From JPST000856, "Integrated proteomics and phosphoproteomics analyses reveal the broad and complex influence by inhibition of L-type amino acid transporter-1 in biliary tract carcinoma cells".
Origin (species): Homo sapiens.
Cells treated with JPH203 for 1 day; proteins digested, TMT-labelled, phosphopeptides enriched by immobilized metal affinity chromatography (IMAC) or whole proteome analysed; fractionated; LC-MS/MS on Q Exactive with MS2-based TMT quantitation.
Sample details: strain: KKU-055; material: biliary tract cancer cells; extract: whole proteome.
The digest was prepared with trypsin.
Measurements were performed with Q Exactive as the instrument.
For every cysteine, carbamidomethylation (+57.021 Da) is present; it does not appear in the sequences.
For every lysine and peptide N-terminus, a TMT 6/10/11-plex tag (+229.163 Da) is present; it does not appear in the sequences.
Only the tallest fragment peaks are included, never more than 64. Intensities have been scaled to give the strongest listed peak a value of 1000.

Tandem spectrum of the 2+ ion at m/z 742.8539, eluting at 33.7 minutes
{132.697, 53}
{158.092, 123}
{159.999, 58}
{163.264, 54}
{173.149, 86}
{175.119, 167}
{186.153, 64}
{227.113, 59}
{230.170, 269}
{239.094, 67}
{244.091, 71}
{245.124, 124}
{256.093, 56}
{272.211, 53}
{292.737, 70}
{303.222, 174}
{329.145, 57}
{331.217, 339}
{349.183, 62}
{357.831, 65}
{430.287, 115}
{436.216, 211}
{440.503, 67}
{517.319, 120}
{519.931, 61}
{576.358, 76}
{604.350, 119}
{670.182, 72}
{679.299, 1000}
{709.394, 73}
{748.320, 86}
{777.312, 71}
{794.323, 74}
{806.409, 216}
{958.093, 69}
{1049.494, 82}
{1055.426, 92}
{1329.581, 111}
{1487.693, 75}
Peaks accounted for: y1 175.119; y3 349.183; y4 436.216; y7 679.299; y8 794.323; y11 1055.426; b1 331.217; b2 430.287; b3 517.319; b4 604.350; b6 806.409; b9 1049.494; y1-NH3 158.092; y2-NH3 245.124; a1 303.222; a4 576.358; internal GGE 244.091; tag ion 230.170
Peptide candidates:
1) TVSSSN(+0.98)GGESSSR	99%
Chemical formula: C54[13C]4H98N17[15N]O27 | Calculated mass: 1483.6953 Da | Error: -1.4 ppm | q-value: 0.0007 | Species: Homo sapiens | Observed mass: 1483.693 Da